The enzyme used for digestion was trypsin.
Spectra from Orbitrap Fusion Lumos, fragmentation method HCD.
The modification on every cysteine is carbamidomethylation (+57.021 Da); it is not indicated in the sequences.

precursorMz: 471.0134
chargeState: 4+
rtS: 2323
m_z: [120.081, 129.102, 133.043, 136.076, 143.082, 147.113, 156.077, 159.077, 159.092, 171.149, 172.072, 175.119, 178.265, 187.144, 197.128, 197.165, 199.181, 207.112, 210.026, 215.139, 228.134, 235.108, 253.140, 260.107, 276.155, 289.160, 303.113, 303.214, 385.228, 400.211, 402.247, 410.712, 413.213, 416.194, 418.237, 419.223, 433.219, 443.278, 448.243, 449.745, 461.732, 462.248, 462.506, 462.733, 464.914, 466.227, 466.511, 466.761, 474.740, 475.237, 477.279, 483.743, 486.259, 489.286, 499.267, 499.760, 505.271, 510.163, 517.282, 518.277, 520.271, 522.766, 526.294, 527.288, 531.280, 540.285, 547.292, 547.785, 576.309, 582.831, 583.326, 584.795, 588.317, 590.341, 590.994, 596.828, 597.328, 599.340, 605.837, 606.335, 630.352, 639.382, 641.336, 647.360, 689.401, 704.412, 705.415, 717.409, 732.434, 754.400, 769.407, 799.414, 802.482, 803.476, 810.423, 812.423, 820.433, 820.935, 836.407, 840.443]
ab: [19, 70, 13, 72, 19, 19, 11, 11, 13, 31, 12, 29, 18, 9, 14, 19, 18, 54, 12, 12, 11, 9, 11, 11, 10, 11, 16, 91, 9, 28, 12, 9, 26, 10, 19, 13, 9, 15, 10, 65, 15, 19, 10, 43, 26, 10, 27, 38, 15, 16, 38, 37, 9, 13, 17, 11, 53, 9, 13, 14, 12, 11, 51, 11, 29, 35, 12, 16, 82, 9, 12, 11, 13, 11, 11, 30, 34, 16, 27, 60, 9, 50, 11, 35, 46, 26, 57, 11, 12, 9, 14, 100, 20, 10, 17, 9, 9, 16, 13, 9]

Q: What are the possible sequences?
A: KINGEWHTIILASDKR
Estimated probability: 99%

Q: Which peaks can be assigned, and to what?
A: [(303.214, "y2"), (576.309, "y5"), (505.271, "y4"), (689.401, "y6"), (466.761, "prec-NH3++++"), (483.743, "b8++"), (540.285, "b9++"), (597.328, "b10++ isotope"), (596.828, "b10++"), (175.119, "y1"), (531.280, "b9-H2O++"), (466.511, "prec-H2O++++"), (802.482, "y7"), (418.237, "y3"), (820.935, "y14++ isotope"), (475.237, "b8-NH3++"), (474.740, "b8-H2O++"), (588.317, "b10-NH3++"), (159.092, "imm. W"), (547.292, "y14+++"), (253.140, "y4++"), (385.228, "y10+++"), (754.400, "y13-H2O++"), (433.219, "b7++"), (820.433, "y14++")]
Probably mixed in: KLDELYGTWRK (3+), giving y1 147.113, b4 486.259, y4 590.341, b5 599.340, y5 647.360, y6 810.423